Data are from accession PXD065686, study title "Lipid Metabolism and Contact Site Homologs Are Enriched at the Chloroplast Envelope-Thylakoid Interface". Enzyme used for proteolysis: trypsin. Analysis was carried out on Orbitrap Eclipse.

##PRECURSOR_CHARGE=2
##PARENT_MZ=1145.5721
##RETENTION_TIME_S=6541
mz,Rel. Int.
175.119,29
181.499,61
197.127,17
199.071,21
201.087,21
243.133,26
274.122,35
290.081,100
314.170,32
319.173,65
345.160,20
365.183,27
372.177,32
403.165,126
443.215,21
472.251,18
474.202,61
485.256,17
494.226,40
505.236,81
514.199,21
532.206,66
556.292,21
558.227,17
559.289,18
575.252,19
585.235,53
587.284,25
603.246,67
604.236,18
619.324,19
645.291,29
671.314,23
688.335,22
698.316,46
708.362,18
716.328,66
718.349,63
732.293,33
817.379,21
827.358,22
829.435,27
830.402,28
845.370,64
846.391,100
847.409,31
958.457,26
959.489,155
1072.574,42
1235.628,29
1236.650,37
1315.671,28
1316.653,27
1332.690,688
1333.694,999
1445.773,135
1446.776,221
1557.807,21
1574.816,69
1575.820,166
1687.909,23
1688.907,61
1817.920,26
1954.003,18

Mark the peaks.
175.119 y1 +R
319.173 y3 +GS
505.236 y5 +GE
718.349 y7 +NV
959.489 y9 +LQ
1072.574 y10 +I
1235.628 y11 +Y
1332.690 y12 +P
1445.773 y13 +L
1574.816 y14 +E
1687.909 y15 +L
201.087 b2 +EA
314.170 b3 +L
474.202 b4 +C(cam)
603.246 b5 +E
716.328 b6 +L
845.370 b7 +E
958.457 b8 +L
587.284 y6-NH3
1315.671 y12-NH3
585.235 b5-H2O
698.316 b6-H2O
827.358 b7-H2O
575.252 a5
688.335 a6
817.379 a7
243.133 int(EL)
274.122 int(LC(cam))
290.081 int(C(cam)E)
345.160 int(ALC(cam))
372.177 int(ELE)
403.165 int(LC(cam)E)
532.206 int(C(cam)ELE)
1333.694 y12 isotope
1446.776 y13 isotope

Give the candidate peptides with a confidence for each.
EALC(cam)ELELPYILQNVGEGSR
Estimated probability: 99%
Runners-up: none close

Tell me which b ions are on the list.
b2, b3, b4, b5, b6, b7 and b8.

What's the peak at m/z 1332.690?
Peak m/z 1332.690 -> y12: the last 12 residues (PYILQNVGEGSR), charge 1+.